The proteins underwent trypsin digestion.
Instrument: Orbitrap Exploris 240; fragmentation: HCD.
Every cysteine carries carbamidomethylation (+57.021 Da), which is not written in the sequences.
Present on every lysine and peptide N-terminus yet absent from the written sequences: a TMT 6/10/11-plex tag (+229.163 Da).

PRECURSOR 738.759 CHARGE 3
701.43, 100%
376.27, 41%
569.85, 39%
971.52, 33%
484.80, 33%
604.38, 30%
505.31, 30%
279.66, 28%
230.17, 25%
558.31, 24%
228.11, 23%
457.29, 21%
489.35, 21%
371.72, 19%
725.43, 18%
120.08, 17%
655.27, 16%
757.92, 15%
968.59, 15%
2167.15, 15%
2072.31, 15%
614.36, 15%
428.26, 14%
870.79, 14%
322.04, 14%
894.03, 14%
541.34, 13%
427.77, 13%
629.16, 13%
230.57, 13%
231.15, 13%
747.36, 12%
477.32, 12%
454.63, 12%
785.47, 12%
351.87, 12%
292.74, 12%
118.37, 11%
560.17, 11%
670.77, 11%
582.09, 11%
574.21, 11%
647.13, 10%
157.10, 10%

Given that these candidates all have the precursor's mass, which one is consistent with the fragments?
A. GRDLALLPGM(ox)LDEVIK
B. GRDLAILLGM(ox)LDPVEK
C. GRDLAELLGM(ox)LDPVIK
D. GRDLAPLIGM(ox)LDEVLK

Option B.

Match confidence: very high, 99%
Fragment assignments: [(701.43, "y4"), (376.27, "y1"), (569.85, "b9++"), (484.80, "b7++"), (604.38, "y3"), (505.31, "y2"), (279.66, "b3++"), (230.17, "intact tag"), (558.31, "b3"), (371.72, "b5++"), (968.59, "b7"), (428.26, "b6++"), (541.34, "b8++")]